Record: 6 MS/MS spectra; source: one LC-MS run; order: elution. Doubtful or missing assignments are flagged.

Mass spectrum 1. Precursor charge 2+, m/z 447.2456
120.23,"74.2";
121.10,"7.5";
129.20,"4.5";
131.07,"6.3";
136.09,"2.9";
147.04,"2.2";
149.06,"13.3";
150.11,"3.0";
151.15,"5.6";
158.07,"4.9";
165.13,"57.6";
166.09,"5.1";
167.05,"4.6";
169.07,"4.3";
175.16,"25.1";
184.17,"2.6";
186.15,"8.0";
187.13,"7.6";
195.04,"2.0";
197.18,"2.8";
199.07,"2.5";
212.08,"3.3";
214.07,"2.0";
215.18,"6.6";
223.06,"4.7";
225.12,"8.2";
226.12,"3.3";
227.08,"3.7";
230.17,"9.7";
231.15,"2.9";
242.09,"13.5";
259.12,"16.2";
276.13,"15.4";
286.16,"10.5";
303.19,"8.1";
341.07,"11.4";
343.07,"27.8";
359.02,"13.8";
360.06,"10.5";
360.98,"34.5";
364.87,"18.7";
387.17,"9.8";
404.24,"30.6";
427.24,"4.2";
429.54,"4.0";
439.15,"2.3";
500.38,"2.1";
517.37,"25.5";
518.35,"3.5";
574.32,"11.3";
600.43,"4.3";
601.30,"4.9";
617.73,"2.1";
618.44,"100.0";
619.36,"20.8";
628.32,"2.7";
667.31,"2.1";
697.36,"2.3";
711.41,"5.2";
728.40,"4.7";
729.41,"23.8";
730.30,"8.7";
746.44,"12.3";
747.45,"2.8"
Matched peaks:
  618.44 y5
  404.24 y3
  517.37 y4
  175.16 y1
  729.41 y6-NH3
  619.36 y5 13C
  364.87 y6-H2O^2
  259.12 b2-NH3
  276.13 b2
  746.44 y6
  574.32 b5-NH3
  286.16 y2-NH3
  387.17 y3-NH3
  730.30 y6-NH3 13C
  303.19 y2
  728.40 y6-H2O
  600.43 y5-H2O
  518.35 y4 13C
  747.45 y6 13C
  500.38 y4-NH3
Peptide: FQTLTQR (confidence 98%)
PTMs: none
Intensity explained: 47%
Bond coverage: 6 of 6
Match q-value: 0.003
Protein match: Acyl-CoA dehydrogenase domain protein (MSMEG_6512, A0R6D7)
Measured neutral mass: 892.477 Da
Residues the ladder does not order: none

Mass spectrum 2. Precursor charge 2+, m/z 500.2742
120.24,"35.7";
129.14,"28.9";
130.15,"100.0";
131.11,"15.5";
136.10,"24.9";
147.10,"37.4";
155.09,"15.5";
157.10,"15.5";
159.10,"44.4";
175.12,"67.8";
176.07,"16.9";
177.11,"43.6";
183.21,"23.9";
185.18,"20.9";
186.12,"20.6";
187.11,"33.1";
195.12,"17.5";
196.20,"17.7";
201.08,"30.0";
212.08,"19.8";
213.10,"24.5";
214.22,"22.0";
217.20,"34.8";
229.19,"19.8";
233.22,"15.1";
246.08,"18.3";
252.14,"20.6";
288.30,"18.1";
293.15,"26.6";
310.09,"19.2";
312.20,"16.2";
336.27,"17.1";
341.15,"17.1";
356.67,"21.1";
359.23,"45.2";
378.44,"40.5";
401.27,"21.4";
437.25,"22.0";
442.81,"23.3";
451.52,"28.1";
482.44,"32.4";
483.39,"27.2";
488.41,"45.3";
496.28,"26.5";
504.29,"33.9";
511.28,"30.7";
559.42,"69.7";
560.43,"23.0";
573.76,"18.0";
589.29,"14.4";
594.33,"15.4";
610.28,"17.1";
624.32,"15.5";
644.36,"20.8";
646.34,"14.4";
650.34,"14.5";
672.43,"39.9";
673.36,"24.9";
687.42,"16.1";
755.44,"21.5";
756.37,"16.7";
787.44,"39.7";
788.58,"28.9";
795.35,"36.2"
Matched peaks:
  787.44 y6
  147.10 y1
  129.14 y1-H2O
  213.10 b2
  437.25 b4
  185.18 a2
  195.12 b2-H2O
  650.34 y5
Peptide: LVHSREMK (confidence 60%)
Measured neutral mass: 998.534 Da

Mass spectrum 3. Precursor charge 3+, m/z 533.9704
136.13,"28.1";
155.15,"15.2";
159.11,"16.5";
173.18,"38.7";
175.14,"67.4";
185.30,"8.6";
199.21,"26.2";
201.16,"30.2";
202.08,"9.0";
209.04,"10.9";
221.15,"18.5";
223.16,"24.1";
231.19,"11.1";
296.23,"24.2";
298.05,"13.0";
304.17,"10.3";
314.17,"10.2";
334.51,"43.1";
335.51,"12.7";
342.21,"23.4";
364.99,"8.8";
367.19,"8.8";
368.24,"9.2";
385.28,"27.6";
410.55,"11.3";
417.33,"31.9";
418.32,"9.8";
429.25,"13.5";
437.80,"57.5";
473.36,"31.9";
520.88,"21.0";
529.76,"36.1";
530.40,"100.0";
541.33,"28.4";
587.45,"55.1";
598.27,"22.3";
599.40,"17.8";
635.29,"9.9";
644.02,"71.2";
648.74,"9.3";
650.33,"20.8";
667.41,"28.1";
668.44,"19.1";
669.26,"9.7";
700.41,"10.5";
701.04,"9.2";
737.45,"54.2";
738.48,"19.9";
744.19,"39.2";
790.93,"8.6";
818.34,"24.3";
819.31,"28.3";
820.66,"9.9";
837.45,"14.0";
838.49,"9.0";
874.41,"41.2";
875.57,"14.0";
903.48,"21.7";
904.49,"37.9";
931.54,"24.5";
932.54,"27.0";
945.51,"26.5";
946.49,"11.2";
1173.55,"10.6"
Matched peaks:
  644.02 y11^2
  175.14 y1
  437.80 y7^2
  587.45 y10^2
  737.45 y6
  874.41 y7
  744.19 y13^2
  173.18 a2
  529.76 y9^2
  473.36 y8^2
  201.16 b2
  385.28 y3
  932.54 b9-H2O
  945.51 y8
  296.23 b3-H2O
  650.33 y5
  738.48 y6 13C
  875.57 y7 13C
  946.49 y8 13C
  1173.55 y10
  700.41 y12^2
  314.17 b3
  368.24 y3-NH3
Peptide: LSIIDIAHSHQPLR (confidence 99%)
PTMs: none
Intensity explained: 48%
Bond coverage: 11 of 13
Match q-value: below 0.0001
Protein match: asparagine synthase (glutamine-hydrolyzing) (asnB, A0R058)
Measured neutral mass: 1598.889 Da
Residues the ladder does not order: H10-Q11, P12-L13

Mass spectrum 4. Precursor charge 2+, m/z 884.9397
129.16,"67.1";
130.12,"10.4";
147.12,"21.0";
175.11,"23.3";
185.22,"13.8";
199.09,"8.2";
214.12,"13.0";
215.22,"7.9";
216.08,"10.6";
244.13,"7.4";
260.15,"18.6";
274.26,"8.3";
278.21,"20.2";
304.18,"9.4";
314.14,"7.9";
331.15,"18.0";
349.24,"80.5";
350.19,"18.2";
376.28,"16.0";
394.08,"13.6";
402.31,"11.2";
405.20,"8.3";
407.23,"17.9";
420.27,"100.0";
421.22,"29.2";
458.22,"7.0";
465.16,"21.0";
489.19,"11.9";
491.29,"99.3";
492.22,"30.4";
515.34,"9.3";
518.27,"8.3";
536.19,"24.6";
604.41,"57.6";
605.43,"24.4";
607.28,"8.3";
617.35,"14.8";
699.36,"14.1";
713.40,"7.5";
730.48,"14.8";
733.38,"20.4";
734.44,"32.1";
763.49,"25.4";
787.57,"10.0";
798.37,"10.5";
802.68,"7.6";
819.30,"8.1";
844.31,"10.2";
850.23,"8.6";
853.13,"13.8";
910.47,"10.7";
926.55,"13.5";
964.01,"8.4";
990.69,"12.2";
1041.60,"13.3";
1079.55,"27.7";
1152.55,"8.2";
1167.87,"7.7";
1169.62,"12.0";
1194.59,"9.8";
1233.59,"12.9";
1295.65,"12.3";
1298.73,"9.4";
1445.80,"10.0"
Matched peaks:
  1079.55 a9
  763.49 y7
  536.19 b4
  175.11 y1
  260.15 b2
  331.15 y3
  407.23 b3
  617.35 y11^2
  1233.59 y11
  990.69 y9
  402.31 y4
  515.34 y5
  518.27 b4-H2O
  274.26 y2
  314.14 y3-NH3
Peptide: MKFEQDQVTM(ox)LAGVR (confidence 90%)
PTMs: oxidation on M10
Intensity explained: 20%
Bond coverage: 10 of 14
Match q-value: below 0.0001
Protein match: Chorismate synthase (aroC, A0QWQ9)
Measured neutral mass: 1767.865 Da
Residues the ladder does not order: M1-K2, Q5-D6, Q7-V8, T9-M10

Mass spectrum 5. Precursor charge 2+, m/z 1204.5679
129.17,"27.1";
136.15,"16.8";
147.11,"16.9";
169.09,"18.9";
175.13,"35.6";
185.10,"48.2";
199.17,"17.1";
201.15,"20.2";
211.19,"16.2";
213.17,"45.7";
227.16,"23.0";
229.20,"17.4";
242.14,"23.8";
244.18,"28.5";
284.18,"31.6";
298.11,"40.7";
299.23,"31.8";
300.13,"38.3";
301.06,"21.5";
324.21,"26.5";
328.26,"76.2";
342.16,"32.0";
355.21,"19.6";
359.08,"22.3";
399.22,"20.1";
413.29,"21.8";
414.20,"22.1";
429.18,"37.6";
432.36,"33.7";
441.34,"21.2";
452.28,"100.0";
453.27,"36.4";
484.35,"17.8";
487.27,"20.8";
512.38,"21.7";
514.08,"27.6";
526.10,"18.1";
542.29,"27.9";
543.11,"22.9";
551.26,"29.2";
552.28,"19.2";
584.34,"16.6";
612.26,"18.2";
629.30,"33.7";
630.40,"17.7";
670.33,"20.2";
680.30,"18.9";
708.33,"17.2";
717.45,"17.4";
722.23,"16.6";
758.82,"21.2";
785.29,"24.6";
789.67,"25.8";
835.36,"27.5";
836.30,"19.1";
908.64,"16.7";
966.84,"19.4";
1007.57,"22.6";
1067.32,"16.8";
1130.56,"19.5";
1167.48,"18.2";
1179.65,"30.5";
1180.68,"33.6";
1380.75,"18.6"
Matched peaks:
  452.28 y4
  453.27 y4 13C
  342.16 b3-NH3
  284.18 y2
  1179.65 y11
  551.26 y5
  244.18 b2
  129.17 y1-H2O
  785.29 b7
  227.16 b2-NH3
  1007.57 y9
  359.08 b3
  355.21 y3
  147.11 y1
  908.64 y8
Peptide: NEDEPAEMLSIGDVEIDVPAHK (confidence 99%)
PTMs: none
Intensity explained: 27%
Bond coverage: 11 of 21
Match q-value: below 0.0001
Protein match: DNA-binding response regulator MtrA (mtrA, A0QTK2)
Measured neutral mass: 2407.121 Da
Residues the ladder does not order: N1-E2, E4-E7, M8-I11, G12-D13, E15-D17

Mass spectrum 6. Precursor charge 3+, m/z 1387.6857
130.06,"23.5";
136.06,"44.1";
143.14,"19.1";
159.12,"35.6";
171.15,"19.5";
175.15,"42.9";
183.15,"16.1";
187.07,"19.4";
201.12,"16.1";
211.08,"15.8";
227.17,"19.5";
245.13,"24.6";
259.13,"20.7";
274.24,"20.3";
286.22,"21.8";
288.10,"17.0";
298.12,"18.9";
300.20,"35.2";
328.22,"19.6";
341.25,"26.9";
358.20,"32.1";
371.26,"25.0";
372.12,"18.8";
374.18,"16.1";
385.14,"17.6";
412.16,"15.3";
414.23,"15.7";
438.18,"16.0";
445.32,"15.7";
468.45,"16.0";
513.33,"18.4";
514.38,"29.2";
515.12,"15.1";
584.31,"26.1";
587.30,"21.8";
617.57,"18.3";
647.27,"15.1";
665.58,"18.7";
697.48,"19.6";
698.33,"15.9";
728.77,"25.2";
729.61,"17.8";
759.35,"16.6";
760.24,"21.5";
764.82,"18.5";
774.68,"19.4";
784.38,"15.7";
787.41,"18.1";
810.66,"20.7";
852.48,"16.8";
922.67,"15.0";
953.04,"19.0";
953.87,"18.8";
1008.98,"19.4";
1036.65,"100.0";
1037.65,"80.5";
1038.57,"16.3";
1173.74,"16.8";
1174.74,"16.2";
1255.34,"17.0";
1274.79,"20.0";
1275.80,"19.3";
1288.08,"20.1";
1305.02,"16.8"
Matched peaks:
  1036.65 y9
  1037.65 y9 13C
  136.06 immonium Y
  175.15 y1
  159.12 immonium W
  514.38 b5
  584.31 y5
  371.26 a4
  286.22 b3
  810.66 y7
  1274.79 y11
  697.48 y6
  171.15 b2
  1275.80 y11 13C
  143.14 a2
  953.04 b16^2
  513.33 y4
  288.10 y2
  1173.74 y10
Peptide: VADIDLFDHMNNAVYWTVVEDYLYTHPELLAQPLR (confidence 90%)
PTMs: none
Intensity explained: 41%
Bond coverage: 13 of 34
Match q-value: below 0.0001
Measured neutral mass: 4160.035 Da
Residues the ladder does not order: V1-A2, I4-D5, L6-W16, T17-Y24, P27-E28, Q32-P33

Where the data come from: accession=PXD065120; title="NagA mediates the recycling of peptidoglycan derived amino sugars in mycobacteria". The biological material was derived from Mycolicibacterium smegmatis. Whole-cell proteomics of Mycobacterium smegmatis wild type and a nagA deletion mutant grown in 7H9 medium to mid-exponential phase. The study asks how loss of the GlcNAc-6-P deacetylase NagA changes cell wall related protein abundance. Conditions of this sample: material: whole cells; medium: Middlebrook 7H9; time: mid-exponential phase (OD600 0.8); genotype: wild type. Protein digestion was performed with trypsin. Mass spectrometer: Orbitrap Fusion. Fragment tolerance: 0.5 m/z.